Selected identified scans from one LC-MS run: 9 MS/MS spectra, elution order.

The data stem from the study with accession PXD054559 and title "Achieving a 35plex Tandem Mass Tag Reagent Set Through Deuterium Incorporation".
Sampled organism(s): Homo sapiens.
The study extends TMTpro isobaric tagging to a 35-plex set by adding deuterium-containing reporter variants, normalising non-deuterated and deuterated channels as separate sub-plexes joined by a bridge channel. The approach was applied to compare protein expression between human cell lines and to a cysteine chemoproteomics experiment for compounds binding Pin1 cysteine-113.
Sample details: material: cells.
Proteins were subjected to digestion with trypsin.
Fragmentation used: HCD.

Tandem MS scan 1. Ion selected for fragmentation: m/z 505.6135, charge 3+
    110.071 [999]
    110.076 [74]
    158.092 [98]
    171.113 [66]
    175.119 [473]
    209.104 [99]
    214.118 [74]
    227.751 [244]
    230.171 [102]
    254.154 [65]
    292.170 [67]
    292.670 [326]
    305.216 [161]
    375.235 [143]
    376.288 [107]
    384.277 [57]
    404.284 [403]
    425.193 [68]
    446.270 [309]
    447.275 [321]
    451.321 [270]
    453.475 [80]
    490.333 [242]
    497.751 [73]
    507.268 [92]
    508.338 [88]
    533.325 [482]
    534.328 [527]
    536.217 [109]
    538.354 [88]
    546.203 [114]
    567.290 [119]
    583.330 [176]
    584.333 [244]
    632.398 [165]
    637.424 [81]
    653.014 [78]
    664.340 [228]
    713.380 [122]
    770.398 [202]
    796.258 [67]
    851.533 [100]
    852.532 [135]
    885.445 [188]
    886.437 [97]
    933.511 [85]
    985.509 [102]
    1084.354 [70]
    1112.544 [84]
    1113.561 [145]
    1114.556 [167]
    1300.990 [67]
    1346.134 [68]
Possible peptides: {"[TMTpro]-VEVNGEHATVR": "99%"}
Molecular formula: C58[13C]7H108N18[15N]2O21; Error: +0.9 ppm; Backbone bonds with an ion: 7 of 10; Measured neutral mass: 1513.819 Da; Stretches of unproven order: N4-E6, T9-V10
Explained peaks:
110.071,imm. H
158.092,y1-17
175.119,y1
292.170,y5^2
305.216,whole tag
375.235,y3
376.288,a1
404.284,b1
446.270,y4
533.325,b2
583.330,y5
632.398,b3

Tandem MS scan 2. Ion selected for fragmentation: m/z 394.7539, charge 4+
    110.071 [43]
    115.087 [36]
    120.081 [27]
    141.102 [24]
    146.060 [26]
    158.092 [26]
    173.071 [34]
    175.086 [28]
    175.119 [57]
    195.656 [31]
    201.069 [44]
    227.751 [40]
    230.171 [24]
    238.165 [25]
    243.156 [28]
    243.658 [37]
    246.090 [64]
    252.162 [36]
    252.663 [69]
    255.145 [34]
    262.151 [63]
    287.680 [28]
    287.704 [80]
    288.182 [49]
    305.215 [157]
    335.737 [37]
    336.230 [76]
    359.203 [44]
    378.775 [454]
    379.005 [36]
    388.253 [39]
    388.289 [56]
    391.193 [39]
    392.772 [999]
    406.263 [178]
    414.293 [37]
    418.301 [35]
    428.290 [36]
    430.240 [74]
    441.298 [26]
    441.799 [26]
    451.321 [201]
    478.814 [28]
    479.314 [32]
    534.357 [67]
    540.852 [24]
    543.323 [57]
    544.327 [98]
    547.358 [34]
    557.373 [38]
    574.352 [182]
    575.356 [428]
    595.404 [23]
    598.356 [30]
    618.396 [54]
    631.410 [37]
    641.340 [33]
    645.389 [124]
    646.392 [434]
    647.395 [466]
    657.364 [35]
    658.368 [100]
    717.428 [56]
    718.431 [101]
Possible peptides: {"[TMTpro]-IRPLPPM[Oxidation]K[TMTpro]": "99%"}
Molecular formula: C60[13C]14H128N14[15N]4O16S; Error: +2.4 ppm; Backbone bonds with an ion: 7 of 7; Measured neutral mass: 1574.986 Da; Stretches of unproven order: none
Explained peaks:
287.704,b2^2
305.215,whole tag
336.230,b3^2
392.772,b4^2
418.301,b1
441.298,b5^2
441.799,b5^2+i
451.321,y1
534.357,y2-64
557.373,b2-17
598.356,y2
631.410,y3-64

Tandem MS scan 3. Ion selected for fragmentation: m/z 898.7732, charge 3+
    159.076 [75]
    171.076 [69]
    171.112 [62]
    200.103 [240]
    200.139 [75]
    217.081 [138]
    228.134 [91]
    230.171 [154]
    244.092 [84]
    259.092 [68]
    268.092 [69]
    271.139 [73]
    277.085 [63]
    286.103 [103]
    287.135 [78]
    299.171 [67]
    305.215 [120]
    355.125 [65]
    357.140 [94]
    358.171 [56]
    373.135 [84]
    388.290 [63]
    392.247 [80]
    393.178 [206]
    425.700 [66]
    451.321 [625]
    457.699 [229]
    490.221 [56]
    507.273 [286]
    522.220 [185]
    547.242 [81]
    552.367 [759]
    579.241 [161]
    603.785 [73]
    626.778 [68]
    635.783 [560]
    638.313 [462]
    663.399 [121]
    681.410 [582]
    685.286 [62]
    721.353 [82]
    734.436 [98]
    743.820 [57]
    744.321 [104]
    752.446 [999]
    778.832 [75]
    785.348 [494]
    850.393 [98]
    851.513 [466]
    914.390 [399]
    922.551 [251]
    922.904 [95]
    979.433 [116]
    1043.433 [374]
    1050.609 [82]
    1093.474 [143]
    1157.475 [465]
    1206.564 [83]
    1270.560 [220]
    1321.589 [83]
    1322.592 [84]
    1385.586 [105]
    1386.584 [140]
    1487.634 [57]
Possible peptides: {"[TMTpro]-SDMM[Oxidation]EENIDTSAQAVAETK[TMTpro]": "98%"}
Molecular formula: C98[13C]14H186N24[15N]4O43S2; Error: -1.6 ppm; Backbone bonds with an ion: 16 of 18; Measured neutral mass: 2693.298 Da; Stretches of unproven order: T10-A12
Explained peaks:
159.076,internal-SA
171.112,internal-AV
200.103,internal-AQ
200.139,internal-NI-28
217.081,internal-DT
228.134,internal-NI
244.092,internal-EN
259.092,internal-EE
271.139,internal-AQA
277.085,internal-M[Oxidation]E
287.135,internal-SAQ
299.171,internal-QAV
305.215,whole tag
355.125,internal-EEN-18
358.171,internal-SAQA
373.135,internal-EEN
392.247,b1
451.321,y1
507.273,b2
552.367,y2
638.313,b3
663.399,y3-18
681.410,y3
721.353,b4-64
734.436,y4-18
752.446,y4
785.348,b4
850.393,b5-64
851.513,y5
914.390,b5
922.551,y6
979.433,b6-64
1043.433,b6
1050.609,y7
1093.474,b7-64
1157.475,b7
1206.564,b8-64
1270.560,b8
1321.589,b9-64
1322.592,b9-64+i
1385.586,b9
1386.584,b9+i

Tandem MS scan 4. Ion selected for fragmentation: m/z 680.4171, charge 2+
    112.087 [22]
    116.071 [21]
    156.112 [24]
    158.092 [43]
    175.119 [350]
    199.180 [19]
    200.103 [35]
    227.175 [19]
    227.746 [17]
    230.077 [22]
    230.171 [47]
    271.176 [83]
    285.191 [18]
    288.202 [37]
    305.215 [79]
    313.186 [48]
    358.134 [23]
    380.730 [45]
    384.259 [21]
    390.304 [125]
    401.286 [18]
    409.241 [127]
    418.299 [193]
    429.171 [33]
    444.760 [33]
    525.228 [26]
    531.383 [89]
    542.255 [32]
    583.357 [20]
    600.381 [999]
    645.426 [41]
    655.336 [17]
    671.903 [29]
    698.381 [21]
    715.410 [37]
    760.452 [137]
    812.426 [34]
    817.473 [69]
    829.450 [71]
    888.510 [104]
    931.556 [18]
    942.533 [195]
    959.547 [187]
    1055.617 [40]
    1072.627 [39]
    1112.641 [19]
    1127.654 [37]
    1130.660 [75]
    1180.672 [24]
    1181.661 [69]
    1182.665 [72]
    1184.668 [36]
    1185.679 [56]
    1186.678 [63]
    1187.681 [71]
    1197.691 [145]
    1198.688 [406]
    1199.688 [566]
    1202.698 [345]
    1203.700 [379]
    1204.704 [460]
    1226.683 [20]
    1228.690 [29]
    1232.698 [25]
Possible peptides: {"[TMTpro]-IINDGAAILR": "99%"}
Molecular formula: C54[13C]7H107N15[15N]2O17; Error: -0.7 ppm; Backbone bonds with an ion: 9 of 9; Measured neutral mass: 1358.820 Da; Stretches of unproven order: none
Explained peaks:
112.087,imm. R-17
158.092,y1-17
175.119,y1
199.180,internal-IL-28
200.103,internal-GAA
227.175,internal-IL
230.077,internal-ND
271.176,y2-17
288.202,y2
305.215,whole tag
313.186,internal-GAAI
358.134,internal-NDGA
384.259,y3-17
390.304,a1
401.286,y3
418.299,b1
531.383,b2
583.357,y6-17
600.381,y6
645.426,b3
671.903,prec-17^2
698.381,y7-17
715.410,y7
760.452,b4
812.426,y8-17
817.473,b5
829.450,y8
888.510,b6
931.556,a7
942.533,y9
959.547,b7
1072.627,b8

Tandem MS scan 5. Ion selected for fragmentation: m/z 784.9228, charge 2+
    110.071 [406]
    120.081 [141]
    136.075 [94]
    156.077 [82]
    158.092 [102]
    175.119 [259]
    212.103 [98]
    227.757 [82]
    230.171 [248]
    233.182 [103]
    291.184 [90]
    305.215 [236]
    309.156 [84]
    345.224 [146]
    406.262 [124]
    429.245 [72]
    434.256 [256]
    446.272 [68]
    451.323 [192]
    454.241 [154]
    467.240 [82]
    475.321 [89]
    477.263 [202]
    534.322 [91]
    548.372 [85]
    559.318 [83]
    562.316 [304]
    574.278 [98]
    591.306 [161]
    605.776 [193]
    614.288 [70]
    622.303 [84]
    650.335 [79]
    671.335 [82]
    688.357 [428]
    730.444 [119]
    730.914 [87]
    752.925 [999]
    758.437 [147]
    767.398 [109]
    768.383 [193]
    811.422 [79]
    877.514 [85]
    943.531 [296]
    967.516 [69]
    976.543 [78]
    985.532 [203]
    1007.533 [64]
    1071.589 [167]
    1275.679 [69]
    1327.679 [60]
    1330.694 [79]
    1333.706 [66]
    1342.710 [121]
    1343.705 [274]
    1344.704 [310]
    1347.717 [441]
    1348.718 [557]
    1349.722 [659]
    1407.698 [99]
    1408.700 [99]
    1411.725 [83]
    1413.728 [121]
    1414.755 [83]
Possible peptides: {"[TMTpro]-EQPVFAM[Oxidation]TGLR": "99%"}
Molecular formula: C63[13C]7H114N16[15N]2O20S; Error: -2.7 ppm; Backbone bonds with an ion: 7 of 10; Measured neutral mass: 1567.831 Da; Stretches of unproven order: P3-V4, F5-A6, G9-L10
Explained peaks:
120.081,imm. F
158.092,y1-17
175.119,y1
305.215,whole tag
345.224,y3
406.262,a1
429.245,y4-17
434.256,b1
446.272,y4
534.322,a2
562.316,b2
730.444,a4
752.925,prec-64^2
758.437,b4
943.531,y9-64
976.543,b6
1007.533,y9
1071.589,y10-64

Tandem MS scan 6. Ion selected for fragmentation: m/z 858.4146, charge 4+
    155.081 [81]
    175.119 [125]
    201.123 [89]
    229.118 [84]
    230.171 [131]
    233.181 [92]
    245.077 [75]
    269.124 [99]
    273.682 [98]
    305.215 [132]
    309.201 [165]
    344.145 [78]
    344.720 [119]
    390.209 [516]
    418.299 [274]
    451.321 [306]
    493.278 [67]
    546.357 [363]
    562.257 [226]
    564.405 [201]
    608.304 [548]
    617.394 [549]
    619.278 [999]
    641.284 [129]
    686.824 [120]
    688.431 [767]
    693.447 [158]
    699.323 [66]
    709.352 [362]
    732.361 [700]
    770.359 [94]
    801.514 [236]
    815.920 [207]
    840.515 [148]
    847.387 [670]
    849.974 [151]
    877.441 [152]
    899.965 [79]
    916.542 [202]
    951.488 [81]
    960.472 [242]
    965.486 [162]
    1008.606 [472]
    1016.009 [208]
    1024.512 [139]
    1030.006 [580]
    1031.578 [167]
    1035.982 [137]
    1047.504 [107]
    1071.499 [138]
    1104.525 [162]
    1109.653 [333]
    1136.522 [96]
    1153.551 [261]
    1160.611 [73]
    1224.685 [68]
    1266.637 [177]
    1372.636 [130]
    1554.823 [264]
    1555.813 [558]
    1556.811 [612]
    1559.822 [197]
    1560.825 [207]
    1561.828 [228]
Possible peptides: {"[TMTpro]-LQAALDDEEAGGRPAMEPGNGSLDLGGDSAGR": "99%"}
Molecular formula: C134[13C]7H229N41[15N]2O54S; Error: -2.9 ppm; Backbone bonds with an ion: 22 of 31; Measured neutral mass: 3429.629 Da; Stretches of unproven order: D7-E8, G11-R13, P14-A15, P18-N20, G27-D28, S29-G31
Explained peaks:
155.081,internal-PG
175.119,y1
201.123,internal-SL
229.118,internal-LD
245.077,internal-DE
269.124,internal-PGN
305.215,whole tag
344.145,internal-LDD
390.209,y4
418.299,b1
546.357,b2
562.257,y6
617.394,b3
619.278,y7
686.824,y15^2
688.431,b4
732.361,y8
801.514,b5
815.920,b13^2
847.387,y9
899.965,b15^2
916.542,b6
960.472,y10
965.486,b16^2
1030.006,b17^2
1035.982,y22^2
1047.504,y11
1071.499,y23^2
1104.525,y12
1160.611,b8
1372.636,y15

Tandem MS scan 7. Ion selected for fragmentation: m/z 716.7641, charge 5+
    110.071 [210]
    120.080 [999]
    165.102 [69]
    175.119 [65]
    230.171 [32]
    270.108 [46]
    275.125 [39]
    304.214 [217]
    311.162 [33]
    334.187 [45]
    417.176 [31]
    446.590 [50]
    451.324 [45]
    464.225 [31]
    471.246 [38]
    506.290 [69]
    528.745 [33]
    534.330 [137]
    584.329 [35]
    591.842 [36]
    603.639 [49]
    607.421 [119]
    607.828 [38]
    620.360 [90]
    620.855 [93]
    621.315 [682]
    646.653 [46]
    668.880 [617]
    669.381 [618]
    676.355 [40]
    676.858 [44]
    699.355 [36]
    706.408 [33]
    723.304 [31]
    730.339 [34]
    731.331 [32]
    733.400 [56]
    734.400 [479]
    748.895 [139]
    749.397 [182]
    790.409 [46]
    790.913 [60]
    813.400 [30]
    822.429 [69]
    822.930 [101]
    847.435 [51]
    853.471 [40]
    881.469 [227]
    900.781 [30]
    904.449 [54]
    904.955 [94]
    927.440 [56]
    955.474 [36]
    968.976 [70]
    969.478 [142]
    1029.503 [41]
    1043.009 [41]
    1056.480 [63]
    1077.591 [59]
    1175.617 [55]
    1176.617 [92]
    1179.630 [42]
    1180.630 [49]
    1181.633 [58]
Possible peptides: {"[TMTpro]-SNDLFPVHHLDNNEFC[Carbamidomethyl]PGDFVVDK[TMTpro]R": "99%"}
Molecular formula: C147[13C]14H241N39[15N]4O47S; Error: -0.6 ppm; Backbone bonds with an ion: 18 of 24; Measured neutral mass: 3578.784 Da; Stretches of unproven order: S1-N2, P6-V7, L10-D11, F20-D23
Explained peaks:
110.071,imm. H
120.080,imm. F
175.119,y1
270.108,internal-PGD
275.125,internal-HH
304.214,y2^2
334.187,internal-PVH
417.176,internal-PGDF
471.246,internal-PVHH
506.290,b2
534.330,y6^2
584.329,internal-PVHHL
591.842,y7^2
607.421,y2
607.828,b8^2
620.360,y8^2
621.315,b3
668.880,y9^2
669.381,y9^2+i
676.355,b9^2
676.858,b9^2+i
699.355,internal-PVHHLD
706.408,a4
734.400,b4
748.895,y10^2
749.397,y10^2+i
790.409,b11^2
790.913,b11^2+i
822.429,y11^2
822.930,y11^2+i
847.435,b12^2
853.471,a5
881.469,b5
904.449,b13^2
904.955,b13^2+i
968.976,b14^2
969.478,b14^2+i
1077.591,b7

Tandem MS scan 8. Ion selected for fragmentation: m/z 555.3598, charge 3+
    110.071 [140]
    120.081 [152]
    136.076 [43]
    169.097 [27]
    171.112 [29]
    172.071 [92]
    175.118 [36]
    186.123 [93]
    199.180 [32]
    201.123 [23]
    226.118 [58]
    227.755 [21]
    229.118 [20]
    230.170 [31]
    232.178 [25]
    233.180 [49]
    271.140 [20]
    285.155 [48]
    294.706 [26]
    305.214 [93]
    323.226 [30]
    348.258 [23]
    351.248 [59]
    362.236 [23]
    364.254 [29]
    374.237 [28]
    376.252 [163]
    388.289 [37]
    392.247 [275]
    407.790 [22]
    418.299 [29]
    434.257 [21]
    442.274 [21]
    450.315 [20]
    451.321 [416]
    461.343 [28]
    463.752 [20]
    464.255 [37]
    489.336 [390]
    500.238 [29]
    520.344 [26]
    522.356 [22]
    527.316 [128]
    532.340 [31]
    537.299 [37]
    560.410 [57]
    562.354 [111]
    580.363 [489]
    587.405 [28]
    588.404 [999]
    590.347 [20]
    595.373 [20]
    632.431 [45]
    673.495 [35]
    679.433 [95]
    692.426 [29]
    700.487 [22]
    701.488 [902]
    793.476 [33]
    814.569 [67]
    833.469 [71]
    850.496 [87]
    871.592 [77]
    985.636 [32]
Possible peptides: {"[TMTpro]-ALVLIGNVEK[TMTpro]": "99%"}
Molecular formula: C64[13C]14H136N14[15N]4O20; Error: +2.8 ppm; Backbone bonds with an ion: 9 of 9; Measured neutral mass: 1663.058 Da; Stretches of unproven order: none
Explained peaks:
171.112,internal-IG
172.071,internal-GN
201.123,internal-VE-28
229.118,internal-VE
271.140,internal-GNV
285.155,internal-IGN
305.214,whole tag
348.258,a1
376.252,b1
451.321,y1
461.343,a2
489.336,b2
560.410,a3
562.354,y2-18
580.363,y2
588.404,b3
673.495,a4
679.433,y3
701.488,b4
793.476,y4
814.569,b5
833.469,y5-17
850.496,y5
871.592,b6
985.636,b7

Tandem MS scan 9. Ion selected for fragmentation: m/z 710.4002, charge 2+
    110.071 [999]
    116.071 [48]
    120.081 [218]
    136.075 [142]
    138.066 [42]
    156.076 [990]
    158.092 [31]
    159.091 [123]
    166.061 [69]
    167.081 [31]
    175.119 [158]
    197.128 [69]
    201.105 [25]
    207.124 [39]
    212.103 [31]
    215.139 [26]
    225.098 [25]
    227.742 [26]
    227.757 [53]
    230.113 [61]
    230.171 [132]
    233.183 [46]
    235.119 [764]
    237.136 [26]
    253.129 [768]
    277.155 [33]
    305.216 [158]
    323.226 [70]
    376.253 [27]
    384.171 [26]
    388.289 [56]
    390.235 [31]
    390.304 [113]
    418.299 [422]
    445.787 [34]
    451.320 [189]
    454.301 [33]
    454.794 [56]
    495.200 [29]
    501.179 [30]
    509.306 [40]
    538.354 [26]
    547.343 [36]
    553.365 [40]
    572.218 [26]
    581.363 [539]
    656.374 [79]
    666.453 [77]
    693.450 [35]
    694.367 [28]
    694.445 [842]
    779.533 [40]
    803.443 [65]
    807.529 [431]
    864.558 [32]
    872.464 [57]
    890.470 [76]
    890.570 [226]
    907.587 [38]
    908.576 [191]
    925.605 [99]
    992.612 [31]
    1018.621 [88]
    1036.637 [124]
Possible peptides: {"[TMTpro]-LYLLTQMPH": "99%"}
Molecular formula: C60[13C]7H107N13[15N]2O16S; Error: -4.1 ppm; Backbone bonds with an ion: 8 of 8; Measured neutral mass: 1418.786 Da; Stretches of unproven order: none
Explained peaks:
110.071,imm. H
136.075,imm. Y
138.066,y1-18
156.076,y1
197.128,internal-LT-18
212.103,internal-TQ-18
215.139,internal-LT
230.113,internal-TQ
235.119,y2-18
253.129,y2
277.155,internal-YL
305.216,whole tag
384.171,y3
390.235,internal-YLL
390.304,a1
418.299,b1
495.200,y4-17
553.365,a2
581.363,b2
666.453,a3
694.445,b3
779.533,a4
807.529,b4
890.570,b5-18
908.576,b5
1018.621,b6-18
1036.637,b6